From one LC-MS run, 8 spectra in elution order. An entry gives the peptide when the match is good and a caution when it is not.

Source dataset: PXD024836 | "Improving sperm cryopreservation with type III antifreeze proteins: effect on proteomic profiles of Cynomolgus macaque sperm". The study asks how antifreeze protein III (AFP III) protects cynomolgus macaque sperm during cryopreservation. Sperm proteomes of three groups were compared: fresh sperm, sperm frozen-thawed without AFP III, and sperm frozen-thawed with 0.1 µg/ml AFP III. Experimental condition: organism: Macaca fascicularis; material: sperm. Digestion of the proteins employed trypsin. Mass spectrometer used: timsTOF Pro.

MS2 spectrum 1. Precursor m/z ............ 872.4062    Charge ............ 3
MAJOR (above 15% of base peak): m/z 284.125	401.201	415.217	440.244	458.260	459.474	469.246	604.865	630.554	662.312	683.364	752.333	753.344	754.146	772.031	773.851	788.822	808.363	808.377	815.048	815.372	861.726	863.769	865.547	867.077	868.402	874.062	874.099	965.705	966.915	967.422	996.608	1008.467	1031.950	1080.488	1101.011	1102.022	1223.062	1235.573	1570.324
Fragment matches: 458.260 (y4), 683.364 (y6 +QP), 868.402 (y16++), 1101.011 (y20++), 772.031 (y21+++ +L), 815.048 (y22+++ +E), 415.217 (b4), 440.244 (y4-H2O), 752.333 (y14-H2O++), 284.125 (b3-H2O), 808.377 (b15-NH3++)
Candidate: ATELAEHQTIDQAHSNADQPPVDK
Probability correct: 60%
Alternatives: something unlisted (40%)

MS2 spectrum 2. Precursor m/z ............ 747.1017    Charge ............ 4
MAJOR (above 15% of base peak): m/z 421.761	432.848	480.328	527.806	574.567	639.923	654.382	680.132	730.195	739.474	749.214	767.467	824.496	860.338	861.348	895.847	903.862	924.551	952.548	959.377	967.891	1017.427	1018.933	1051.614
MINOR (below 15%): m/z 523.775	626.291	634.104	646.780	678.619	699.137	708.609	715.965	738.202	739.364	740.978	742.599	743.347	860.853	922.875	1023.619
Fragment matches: 432.848 (y10+++), 860.338 (y13++ +YME), 903.862 (y14++ +S), 967.891 (y15++ +Q), 1017.427 (y16++ +V), 678.619 (y16+++), 480.328 (b4), 654.382 (b6 +SS), 767.467 (b7 +I), 824.496 (b8 +G), 952.548 (b9 +Q), 1051.614 (b10 +V), 959.377 (y15-NH3++), 739.474 (a7), 924.551 (a9), 1023.619 (a10), 742.599 (precursor-H2O++++)
Candidate: IRPISSIGQVQSYMEHHC[Carbamidomethyl]NNSTDRR
Probability correct: 90%
Alternatives: none in contention
Cleavages seen: 9 of 24
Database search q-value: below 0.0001

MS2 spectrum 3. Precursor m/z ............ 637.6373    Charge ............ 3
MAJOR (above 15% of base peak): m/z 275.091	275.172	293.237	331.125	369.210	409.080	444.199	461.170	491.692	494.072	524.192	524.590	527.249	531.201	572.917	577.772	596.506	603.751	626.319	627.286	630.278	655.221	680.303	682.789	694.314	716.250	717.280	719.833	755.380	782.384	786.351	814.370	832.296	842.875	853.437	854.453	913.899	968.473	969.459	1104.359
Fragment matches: 275.172 (y2 +QK), 527.249 (y4 +HD), 626.319 (y5 +V), 853.437 (y7 +VQ), 968.473 (y8 +D), 577.772 (y9++ +W), 814.370 (y14++), 842.875 (y15++ +G), 719.833 (y12-NH3++)
Candidate: IIGGDTEAWDVQVHDQK
Probability correct: 99%
Alternatives: none in contention
Cleavages seen: 8 of 16
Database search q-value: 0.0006

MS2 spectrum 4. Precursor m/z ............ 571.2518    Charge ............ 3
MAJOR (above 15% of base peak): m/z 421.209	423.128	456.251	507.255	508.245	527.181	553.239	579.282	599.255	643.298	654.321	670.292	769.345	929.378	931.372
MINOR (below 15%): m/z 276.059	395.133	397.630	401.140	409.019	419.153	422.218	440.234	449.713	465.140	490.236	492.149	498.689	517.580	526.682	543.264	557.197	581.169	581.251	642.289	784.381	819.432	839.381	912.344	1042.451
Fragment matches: 507.255 (y4), 654.321 (y5 +F), 769.345 (y6 +D), 929.378 (y7 +C[Carbamidomethyl]), 1042.451 (y8 +L), 599.255 (b5), 670.292 (b6 +A), 912.344 (y7-NH3), 395.133 (FC[Carbamidomethyl]S internal), 423.128 (C[Carbamidomethyl]DF internal)
Candidate: HLSTC[Carbamidomethyl]ALC[Carbamidomethyl]DFC[Carbamidomethyl]SLK
Probability correct: 90%
Alternatives: none in contention
Cleavages seen: 6 of 13
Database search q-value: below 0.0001

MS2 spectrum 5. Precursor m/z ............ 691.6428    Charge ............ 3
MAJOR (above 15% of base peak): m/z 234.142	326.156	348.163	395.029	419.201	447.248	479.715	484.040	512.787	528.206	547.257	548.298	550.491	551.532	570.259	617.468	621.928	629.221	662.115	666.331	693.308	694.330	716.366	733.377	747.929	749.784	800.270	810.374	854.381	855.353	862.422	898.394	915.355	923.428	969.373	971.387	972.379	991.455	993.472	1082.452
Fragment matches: 234.142 (y2 +SK), 447.248 (y4 +NV), 548.298 (y5 +T), 733.377 (y7 +NA), 862.422 (y8 +E), 991.455 (y9 +E), 348.163 (b3 +[Gln->pyro-Glu]-QHV), 419.201 (b4 +A), 547.257 (b5 +Q), 694.330 (b6 +F), 969.373 (b8 +C[Carbamidomethyl]D), 1082.452 (b9 +I), 854.381 (y15-H2O++), 666.331 (a6)
Candidate: [Gln->pyro-Glu]-QHVAQFC[Carbamidomethyl]DIEENATNVSK
Probability correct: 99%
Alternatives: none in contention
Cleavages seen: 11 of 17
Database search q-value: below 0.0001

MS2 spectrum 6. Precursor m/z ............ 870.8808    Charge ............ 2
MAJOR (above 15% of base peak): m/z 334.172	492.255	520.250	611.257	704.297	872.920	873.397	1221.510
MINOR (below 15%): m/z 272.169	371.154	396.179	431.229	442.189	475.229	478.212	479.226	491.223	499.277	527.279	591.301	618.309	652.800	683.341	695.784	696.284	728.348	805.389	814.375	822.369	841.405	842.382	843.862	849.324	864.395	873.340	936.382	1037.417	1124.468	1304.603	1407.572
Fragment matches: 478.212 (y4), 591.301 (y5 +I), 936.382 (y8 +DDD), 1037.417 (y9 +T), 1124.468 (y10 +S), 1221.510 (y11 +P), 611.257 (y11++), 1407.572 (y12 +W), 704.297 (y12++), 334.172 (b3 +YGL), 520.250 (b4 +W), 805.389 (b7 +PST), 695.784 (y12-NH3++), 492.255 (a4), 696.284 (y12-NH3++ iso1)
Candidate: YGLWPSTDDDISTDR
Probability correct: 90%
Alternatives: none in contention
Cleavages seen: 7 of 14
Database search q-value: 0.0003

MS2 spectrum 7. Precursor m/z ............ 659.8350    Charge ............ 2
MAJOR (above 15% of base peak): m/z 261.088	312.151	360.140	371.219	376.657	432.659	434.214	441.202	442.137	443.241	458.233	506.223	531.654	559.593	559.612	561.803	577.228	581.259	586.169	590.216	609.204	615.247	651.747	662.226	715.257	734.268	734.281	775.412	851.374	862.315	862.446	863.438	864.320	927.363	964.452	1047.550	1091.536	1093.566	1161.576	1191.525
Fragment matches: 775.412 (y7), 862.446 (y8 +S)
Candidate: DDLISDLLSEAK
Probability correct: 60%
Alternatives: something unlisted (40%)

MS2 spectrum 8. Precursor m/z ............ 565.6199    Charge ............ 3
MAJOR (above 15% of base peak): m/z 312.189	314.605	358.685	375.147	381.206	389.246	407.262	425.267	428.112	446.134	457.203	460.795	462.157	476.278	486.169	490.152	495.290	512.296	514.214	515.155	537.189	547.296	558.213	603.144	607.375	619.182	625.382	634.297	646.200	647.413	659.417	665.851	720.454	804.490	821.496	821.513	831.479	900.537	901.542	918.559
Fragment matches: 407.262 (y3 +LFK), 607.375 (y5 +LS), 720.454 (y6 +L), 821.513 (y7 +T), 918.559 (y8 +P), 490.152 (b4), 476.278 (y4-H2O), 804.490 (y7-NH3), 900.537 (y8-H2O), 901.542 (y8-NH3), 646.200 (b6-H2O), 312.189 (IPT internal), 625.382 (PTLLSL internal)
Candidate: AEEC[Carbamidomethyl]SSIPTLLSLFK
Probability correct: 90%
Alternatives: none in contention
Cleavages seen: 6 of 14
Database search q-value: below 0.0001